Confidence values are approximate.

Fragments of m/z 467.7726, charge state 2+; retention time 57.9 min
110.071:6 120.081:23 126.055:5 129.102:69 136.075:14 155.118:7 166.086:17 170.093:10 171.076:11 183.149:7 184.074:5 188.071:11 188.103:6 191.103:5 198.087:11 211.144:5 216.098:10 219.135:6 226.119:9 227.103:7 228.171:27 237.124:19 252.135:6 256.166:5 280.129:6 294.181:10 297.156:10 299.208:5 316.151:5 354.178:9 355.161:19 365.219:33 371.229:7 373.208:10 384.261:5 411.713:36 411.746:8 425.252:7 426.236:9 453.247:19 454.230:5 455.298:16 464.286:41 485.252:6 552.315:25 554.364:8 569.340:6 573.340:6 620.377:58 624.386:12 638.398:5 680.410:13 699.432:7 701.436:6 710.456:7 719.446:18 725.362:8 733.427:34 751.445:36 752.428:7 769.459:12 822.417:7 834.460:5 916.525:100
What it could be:
1. QSVGVVKAF, 0.99
Mods: none
Theoretical neutral mass: 933.5284 Da
Mass error: +2.4 ppm
Backbone bonds with an ion: 6 of 8
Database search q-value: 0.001
Source protein: E3 ubiquitin-protein ligase HERC2 (HERC2, O95714)
Position in protein: 2664-2672
Protein's organism: Homo sapiens
Fragment annotation: imm. F = 120.081, y1 = 166.086, a2 = 188.103, b2-H2O = 198.087, b2 = 216.098, internal-VK = 228.171, y2 = 237.124, internal-VGV = 256.166, b3-H2O = 297.156, internal-VKA = 299.208, b4-H2O = 354.178, b4-NH3 = 355.161, y3 = 365.219, internal-GVVK = 384.261, b5-H2O = 453.247, b5-NH3 = 454.230, y4 = 464.286, b6-H2O = 552.315, y6 = 620.377, b7-H2O = 680.410, y7 = 719.446, b8-H2O = 751.445, b8-NH3 = 752.428, b8 = 769.459

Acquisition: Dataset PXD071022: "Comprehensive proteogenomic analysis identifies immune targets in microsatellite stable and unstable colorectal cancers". The sample comes from Homo sapiens. Experimental condition: material: primary tumor tissue (colon); clinical group: colorectal adenocarcinoma; extract: HLA class I peptides (W6/32 immunoprecipitation). Digestion enzyme: none used. The instrument was Orbitrap Ascend.